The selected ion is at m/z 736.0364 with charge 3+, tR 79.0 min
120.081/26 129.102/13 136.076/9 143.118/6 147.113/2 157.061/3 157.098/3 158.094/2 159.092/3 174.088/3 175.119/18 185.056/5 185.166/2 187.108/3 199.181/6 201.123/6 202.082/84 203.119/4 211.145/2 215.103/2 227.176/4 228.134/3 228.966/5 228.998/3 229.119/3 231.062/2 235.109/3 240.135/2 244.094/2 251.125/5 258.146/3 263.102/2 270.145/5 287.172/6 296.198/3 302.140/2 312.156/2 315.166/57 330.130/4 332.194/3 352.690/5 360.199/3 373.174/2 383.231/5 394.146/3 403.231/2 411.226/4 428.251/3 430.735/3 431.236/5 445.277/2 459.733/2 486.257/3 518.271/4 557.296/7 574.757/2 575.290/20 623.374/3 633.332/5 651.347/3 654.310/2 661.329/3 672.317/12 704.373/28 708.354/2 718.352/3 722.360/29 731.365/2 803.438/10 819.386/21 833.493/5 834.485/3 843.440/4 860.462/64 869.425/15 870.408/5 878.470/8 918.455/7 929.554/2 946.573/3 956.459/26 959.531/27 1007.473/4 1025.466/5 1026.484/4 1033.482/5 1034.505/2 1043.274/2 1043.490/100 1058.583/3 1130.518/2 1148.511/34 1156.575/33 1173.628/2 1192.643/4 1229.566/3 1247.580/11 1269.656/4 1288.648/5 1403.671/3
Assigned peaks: no assignments
Call: none found
Neutral mass: 2205.087 Da

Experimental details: Sample conditions: organism: Metallosphaera javensis; material: whole cells; treatment: none (host monoculture). Digestion: trypsin. The fragmentation method was HCD, and the measurements were made on Orbitrap Exploris 480.